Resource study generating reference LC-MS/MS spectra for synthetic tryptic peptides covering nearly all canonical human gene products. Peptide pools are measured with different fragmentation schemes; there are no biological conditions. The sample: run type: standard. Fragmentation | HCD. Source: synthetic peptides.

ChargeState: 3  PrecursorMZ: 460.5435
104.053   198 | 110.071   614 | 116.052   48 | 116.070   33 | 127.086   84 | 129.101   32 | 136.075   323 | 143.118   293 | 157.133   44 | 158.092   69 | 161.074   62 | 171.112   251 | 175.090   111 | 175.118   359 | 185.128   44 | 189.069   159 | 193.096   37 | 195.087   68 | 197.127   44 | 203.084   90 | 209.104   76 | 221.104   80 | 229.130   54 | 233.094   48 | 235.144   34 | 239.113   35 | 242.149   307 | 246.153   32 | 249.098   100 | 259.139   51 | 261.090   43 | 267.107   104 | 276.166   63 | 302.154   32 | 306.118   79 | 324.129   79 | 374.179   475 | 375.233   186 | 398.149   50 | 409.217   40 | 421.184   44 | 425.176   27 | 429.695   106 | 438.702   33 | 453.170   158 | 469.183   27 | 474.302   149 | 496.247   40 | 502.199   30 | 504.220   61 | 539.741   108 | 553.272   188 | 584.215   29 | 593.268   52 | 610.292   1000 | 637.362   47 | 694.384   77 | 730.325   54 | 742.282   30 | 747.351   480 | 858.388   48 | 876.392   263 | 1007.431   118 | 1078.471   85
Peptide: MGLAMEHGGSYAR (99%)
Modified residues: none
Chemical formula: C57H90N18O18S2
Precursor mass error: -2.5 ppm
Backbone bonds with an ion: 11 of 12
Marked peaks:
| m/z | ion |
|---|---|
| 104.05 | imm M |
| 110.07 | imm H |
| 136.08 | imm Y |
| 143.12 | internal-GL-CO |
| 157.13 | internal-LA-CO |
| 158.09 | y_1-NH3 |
| 161.07 | a_2 |
| 171.11 | internal-GL |
| 175.09 | internal-AM-CO |
| 175.12 | y_1 |
| 185.13 | internal-LA |
| 189.07 | b_2 |
| 195.09 | internal-HG |
| 203.08 | internal-AM |
| 229.13 | y_2-NH3 |
| 233.09 | internal-ME-CO |
| 239.11 | internal-EH-CO |
| 242.15 | internal-GLA |
| 246.15 | y_2 |
| 249.10 | internal-EH-H2O |
| 261.09 | internal-ME |
| 267.11 | internal-EH |
| 302.15 | b_3 |
| 306.12 | internal-EHG-H2O |
| 324.13 | internal-EHG |
| 374.18 | y_7(2+) |
| 398.15 | internal-MEH |
| 409.22 | y_3 |
| 429.70 | y_8-H2O(2+) |
| 438.70 | y_8(2+) |
| 469.18 | internal-AMEH |
| 496.25 | y_4 |
| 504.22 | y_9(2+) |
| 539.74 | y_10(2+) |
| 553.27 | y_5 |
| 593.27 | y_6-NH3 |
| 610.29 | y_6 |
| 730.33 | y_7-NH3 |
| 747.35 | y_7 |
| 858.39 | y_8-H2O |
| 876.39 | y_8 |
| 1007.43 | y_9 |
| 1078.47 | y_10 |